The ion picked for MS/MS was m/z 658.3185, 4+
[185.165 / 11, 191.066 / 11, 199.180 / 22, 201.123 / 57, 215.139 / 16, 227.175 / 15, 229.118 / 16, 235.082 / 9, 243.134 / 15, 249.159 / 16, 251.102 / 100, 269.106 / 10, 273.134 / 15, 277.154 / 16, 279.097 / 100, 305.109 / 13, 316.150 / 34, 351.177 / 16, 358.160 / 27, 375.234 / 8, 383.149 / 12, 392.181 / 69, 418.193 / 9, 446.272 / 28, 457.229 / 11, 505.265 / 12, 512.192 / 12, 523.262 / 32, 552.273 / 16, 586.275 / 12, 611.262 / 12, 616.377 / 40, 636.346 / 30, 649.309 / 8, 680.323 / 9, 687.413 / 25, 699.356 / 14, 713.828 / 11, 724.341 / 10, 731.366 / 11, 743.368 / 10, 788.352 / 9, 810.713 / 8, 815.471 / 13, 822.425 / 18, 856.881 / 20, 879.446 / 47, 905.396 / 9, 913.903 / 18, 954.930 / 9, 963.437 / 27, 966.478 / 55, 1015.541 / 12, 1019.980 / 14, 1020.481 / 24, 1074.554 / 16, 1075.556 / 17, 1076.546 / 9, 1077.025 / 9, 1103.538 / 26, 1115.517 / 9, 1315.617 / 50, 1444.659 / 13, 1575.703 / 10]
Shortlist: {"SIDYLIVNHMEPDHSGWISNFR": 0.99}
PTMs: none; Elemental formula: C118H172N32O35S; Theoretical neutral mass: 2629.2384 Da; Explained intensity: 50%; Bond coverage: 14 of 21; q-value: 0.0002; Precursor neutral mass: 2629.245 Da; Residues whose order the peaks leave open: S1-I2, Y4-L5, E11-D13, S19-R22
Peak assignments:
392.18: int(IDY)
201.12: b2
966.48: y8
1315.62: precursor++
879.45: y7
316.15: b3
523.26: y4
636.35: y5
963.44: y16++
1103.54: y9
1020.48: y17++ M+1
856.88: y14++
913.90: y15++
822.43: y6
351.18: int(VNH)
552.27: y9++
1019.98: y17++
1444.66: y12
383.15: int(NHM)
505.27: int(IDYL)
512.19: int(NHME)
713.83: y12-H2O++
1575.70: y13
788.35: y13++
680.32: y17+++
954.93: y16-NH3++
905.40: y15-NH3++
810.71: y20+++
649.31: b11-H2O++

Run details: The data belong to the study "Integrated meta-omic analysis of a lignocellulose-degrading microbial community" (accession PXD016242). Sample conditions: organism: SEM1b microbial consortium (Ruminiclostridium thermocellum, Coprothermobacter proteolyticus, Methanothermobacter thermautotrophicus and others); material: cells from culture; medium: spruce cellulose medium; time: 18 h. The peptides result from digestion with trypsin. Fragmentation: HCD; instrument: Q Exactive.